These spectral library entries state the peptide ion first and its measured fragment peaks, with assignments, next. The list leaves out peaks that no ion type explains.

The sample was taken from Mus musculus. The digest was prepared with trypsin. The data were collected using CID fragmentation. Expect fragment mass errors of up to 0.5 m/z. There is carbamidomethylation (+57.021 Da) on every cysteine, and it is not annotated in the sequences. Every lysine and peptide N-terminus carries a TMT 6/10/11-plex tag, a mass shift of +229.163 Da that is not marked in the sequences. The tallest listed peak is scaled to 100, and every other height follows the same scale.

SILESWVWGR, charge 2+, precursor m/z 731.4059
- 317.24 23% [b1+]
- 418.36 20% [y3+]
- 430.15 19% [b2+]
- 543.38 30% [b3+]
- 644.43 24% [a4+]
- 672.37 77% [b4+]
- 703.19 30% [y5+]
- 722.37 100% [parent-H2O++]
- 759.39 19% [b5+]
- 790.36 76% [y6+]
- 919.37 32% [y7+]
- 927.37 20% [b6-H2O+]
- 945.35 26% [b6+]
- 1032.46 43% [y8+]
- 1044.64 65% [b7+]
- 1145.59 34% [y9+]
Est. probability: 0.99

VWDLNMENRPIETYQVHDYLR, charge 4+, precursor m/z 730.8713
- 352.31 26% [y5++]
- 451.30 27% [y3+]
- 566.13 35% [y4+]
- 598.05 23% [y9++]
- 601.97 27% [y14+++]
- 630.34 32% [b3+]
- 688.80 13% [y16+++]
- 694.42 23% [b9++]
- 703.27 100% [y5+]
- 764.48 47% [y18+++]
- 767.39 15% [y12++]
- 785.95 29% [b17+++]
- 799.47 18% [b11++]
- 802.24 36% [y6+]
- 824.25 47% [b18+++]
- 857.28 17% [b5+]
- 863.72 38% [b12++]
- 878.61 26% [b19+++]
- 914.66 95% [b13++]
- 916.34 22% [b20+++]
- 996.41 29% [b14++]
- 1059.92 42% [b15++]
- 1109.91 35% [b16++]
Est. probability: 0.99